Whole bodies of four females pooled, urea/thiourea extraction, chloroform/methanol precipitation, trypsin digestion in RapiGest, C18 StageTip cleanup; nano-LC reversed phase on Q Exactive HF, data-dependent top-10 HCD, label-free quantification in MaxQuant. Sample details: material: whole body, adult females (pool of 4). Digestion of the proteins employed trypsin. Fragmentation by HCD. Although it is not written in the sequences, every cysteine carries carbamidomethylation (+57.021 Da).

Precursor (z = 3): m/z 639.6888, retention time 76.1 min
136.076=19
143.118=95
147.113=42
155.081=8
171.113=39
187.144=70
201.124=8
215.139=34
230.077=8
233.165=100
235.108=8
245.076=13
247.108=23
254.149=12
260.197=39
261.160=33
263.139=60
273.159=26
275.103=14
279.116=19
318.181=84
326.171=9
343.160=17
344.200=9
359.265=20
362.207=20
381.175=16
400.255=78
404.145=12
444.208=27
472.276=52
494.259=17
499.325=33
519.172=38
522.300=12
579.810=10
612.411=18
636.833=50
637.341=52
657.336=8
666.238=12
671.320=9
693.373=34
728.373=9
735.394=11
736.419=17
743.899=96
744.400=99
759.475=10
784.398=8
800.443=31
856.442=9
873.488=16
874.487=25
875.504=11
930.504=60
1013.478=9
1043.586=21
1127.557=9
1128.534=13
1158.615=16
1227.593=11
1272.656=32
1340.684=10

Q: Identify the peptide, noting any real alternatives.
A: GLFITINDIGHVYDVIK
P(correct): 0.99

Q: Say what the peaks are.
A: 147.113: y1 | 260.197: y2 | 359.265: y3 | 736.419: y6 | 873.488: y7 | 930.504: y8 | 1043.586: y9 | 522.300: y9^2 | 1158.615: y10 | 579.810: y10^2 | 1272.656: y11 | 636.833: y11^2 | 693.373: y12^2 | 743.899: y13^2 | 800.443: y14^2 | 171.113: b2 | 318.181: b3 | 143.118: a2 | 187.144: int. IT-28 | 215.139: int. IT | 230.077: int. ND | 233.165: int. LF-28 | 261.160: int. LF | 263.139: int. VY | 343.160: int. IND | 344.200: int. FIT-18 | 362.207: int. FIT | 444.208: int. TIND | 136.076: Y immonium | 637.341: y11^2 13C | 744.400: y13^2 13C

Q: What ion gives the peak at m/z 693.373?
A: m/z 693.373 = y12^2; the last 12 residues (INDIGHVYDVIK), charge 2+.

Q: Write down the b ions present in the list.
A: b2 and b3.

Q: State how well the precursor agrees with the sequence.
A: Computed m/z 639.6875, giving +2.0 ppm error.